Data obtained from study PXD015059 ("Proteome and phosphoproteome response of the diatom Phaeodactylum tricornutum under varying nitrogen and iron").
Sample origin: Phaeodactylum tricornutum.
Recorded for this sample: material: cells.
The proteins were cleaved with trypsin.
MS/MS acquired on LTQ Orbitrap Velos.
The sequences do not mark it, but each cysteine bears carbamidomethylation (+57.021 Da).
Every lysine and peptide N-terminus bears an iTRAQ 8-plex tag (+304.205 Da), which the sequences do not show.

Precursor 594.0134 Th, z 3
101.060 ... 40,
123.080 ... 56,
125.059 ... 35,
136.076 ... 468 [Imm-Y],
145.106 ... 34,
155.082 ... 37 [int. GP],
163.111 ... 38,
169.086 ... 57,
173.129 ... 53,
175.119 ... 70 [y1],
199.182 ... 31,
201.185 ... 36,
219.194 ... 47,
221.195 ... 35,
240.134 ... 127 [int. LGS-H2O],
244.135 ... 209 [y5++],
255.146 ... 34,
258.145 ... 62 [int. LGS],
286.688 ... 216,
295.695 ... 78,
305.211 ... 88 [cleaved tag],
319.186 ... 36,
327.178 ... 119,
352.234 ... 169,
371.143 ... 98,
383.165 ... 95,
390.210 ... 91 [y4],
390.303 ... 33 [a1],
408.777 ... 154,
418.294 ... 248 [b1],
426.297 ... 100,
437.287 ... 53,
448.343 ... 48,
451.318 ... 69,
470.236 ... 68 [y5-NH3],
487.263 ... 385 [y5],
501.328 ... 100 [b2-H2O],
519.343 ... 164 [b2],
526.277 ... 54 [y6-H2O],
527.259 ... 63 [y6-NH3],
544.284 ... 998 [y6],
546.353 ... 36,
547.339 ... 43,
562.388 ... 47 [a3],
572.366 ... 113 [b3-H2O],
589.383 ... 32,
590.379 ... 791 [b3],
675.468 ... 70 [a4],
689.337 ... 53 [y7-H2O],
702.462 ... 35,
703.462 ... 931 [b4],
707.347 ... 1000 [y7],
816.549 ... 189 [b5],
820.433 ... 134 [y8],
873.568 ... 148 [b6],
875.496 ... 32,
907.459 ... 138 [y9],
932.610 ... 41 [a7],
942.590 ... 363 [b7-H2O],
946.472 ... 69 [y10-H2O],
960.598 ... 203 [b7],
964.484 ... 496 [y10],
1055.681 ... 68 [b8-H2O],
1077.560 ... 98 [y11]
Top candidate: ITALLGSLYGPGASR (very strong)
Monoisotopic mass: 1779.0197 Da; Explained intensity: 81%; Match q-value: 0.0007; Order taken from the database: G12-S14